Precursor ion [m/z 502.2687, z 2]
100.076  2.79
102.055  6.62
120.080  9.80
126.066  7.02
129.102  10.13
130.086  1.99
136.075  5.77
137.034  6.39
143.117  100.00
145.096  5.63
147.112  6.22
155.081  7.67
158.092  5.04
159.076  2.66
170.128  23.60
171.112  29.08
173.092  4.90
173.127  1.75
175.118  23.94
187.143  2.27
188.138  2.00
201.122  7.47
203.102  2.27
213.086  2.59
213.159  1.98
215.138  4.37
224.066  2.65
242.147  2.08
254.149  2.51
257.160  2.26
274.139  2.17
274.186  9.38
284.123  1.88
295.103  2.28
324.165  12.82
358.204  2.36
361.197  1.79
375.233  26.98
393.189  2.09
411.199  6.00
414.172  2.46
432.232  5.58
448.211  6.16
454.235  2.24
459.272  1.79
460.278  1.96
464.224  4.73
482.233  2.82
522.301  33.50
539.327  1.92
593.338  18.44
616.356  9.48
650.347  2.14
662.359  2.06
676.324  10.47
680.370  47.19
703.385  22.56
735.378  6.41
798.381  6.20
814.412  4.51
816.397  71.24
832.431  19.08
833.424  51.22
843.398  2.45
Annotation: 120.08 = immonium F, 143.12 = a2, 158.09 = y1-NH3, 159.08 = internal SA, 171.11 = b2, 173.13 = internal TV-CO, 175.12 = y1, 201.12 = internal TV, 257.16 = y2-NH3, 274.19 = y2, 324.17 = b3, 358.20 = y3-NH3, 375.23 = y3, 393.19 = b4-H2O, 411.20 = b4, 454.24 = a5, 464.22 = b5-H2O, 482.23 = b5, 522.30 = y4, 593.34 = y5, 662.36 = y6-H2O, 680.37 = y6, 816.40 = y7-NH3, 833.42 = y7
Best match: GLH(ox)SAFTVR
Est. probability: 0.90
Modified residues: oxidation on H3 | Precursor error: -1.8 ppm | Matched intensity: 68% | Backbone bonds with an ion: 7 of 8 | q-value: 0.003 | Source protein: Large ribosomal subunit protein bL19 (rplS, Q9KUF7) | Residues: 54-62 | Neutral mass: 1002.523 Da

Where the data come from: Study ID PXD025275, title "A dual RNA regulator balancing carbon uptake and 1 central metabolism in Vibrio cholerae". The sample comes from Vibrio cholerae O1 biovar El Tor str. N16961. Recorded for this sample: material: cell lysate immunoprecipitate; genotype: wild type with SPA-tagged vcdP over-expression plasmid; treatment: anti-FLAG pull-down; medium: LB; time: mid-log phase. For digestion, trypsin was used. Run on Q Exactive Plus, fragmented with HCD.